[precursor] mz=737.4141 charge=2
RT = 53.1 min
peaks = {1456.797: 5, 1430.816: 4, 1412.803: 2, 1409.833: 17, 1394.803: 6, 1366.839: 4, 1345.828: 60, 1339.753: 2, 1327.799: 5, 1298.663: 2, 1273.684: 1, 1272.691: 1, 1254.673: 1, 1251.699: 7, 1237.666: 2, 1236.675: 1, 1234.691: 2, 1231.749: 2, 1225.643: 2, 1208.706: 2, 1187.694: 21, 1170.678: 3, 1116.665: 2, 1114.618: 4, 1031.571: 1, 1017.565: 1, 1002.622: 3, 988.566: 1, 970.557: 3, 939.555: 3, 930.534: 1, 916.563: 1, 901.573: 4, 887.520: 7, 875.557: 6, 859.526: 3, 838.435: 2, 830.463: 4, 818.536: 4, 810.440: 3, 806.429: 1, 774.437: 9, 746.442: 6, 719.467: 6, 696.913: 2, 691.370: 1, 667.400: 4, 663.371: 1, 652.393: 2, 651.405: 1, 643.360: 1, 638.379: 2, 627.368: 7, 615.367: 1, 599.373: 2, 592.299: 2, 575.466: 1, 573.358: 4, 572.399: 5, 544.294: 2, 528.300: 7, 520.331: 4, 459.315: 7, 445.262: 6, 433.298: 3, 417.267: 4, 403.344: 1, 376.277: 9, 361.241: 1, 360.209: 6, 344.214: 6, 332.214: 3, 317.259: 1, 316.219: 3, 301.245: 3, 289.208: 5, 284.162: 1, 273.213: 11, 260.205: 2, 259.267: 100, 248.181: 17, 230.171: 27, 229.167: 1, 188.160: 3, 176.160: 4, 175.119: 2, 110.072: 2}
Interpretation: [TMT6plex]-NTM[Oxidation]VFLM[Oxidation]K[TMT6plex] (0.90)
Modified residues: a TMT 6/10/11-plex tag on the N-terminus, oxidation on M3, oxidation on M7 and a TMT 6/10/11-plex tag on K8
Monoisotopic mass: 1472.8137 Da
Precursor error: -0.0 ppm
Explained intensity: 23%
Bonds covered: 6 of 7
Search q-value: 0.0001
Source protein: Bis(5'-nucleosyl)-tetraphosphatase, symmetrical (yqeK, P54456)
Species: Bacillus subtilis
Residues the ladder does not order: L6-M7
Ions assigned: 376.277 [y1 +K[TMT6plex]] | 344.214 [b1 +[TMT6plex]-N] | 445.262 [b2 +T] | 592.299 [b3 +M[Oxidation]] | 691.370 [b4 +V] | 838.435 [b5 +F] | 459.315 [y2-CH4SO] | 572.399 [y3-CH4SO] | 719.467 [y4-CH4SO] | 818.536 [y5-CH4SO] | 528.300 [b3-CH4SO] | 627.368 [b4-CH4SO] | 774.437 [b5-CH4SO] | 887.520 [b6-CH4SO] | 316.219 [a1] | 417.267 [a2] | 663.371 [a4] | 810.440 [a5] | 230.171 [intact tag]

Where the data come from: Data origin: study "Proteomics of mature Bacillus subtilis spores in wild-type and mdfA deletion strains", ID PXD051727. Sample organism: Bacillus subtilis PY79. Experimental condition: strain: PY79; material: mature spores; extract: high pH reversed-phase peptide fraction; fraction: 6. enzyme=trypsin. Data were collected on Orbitrap Fusion.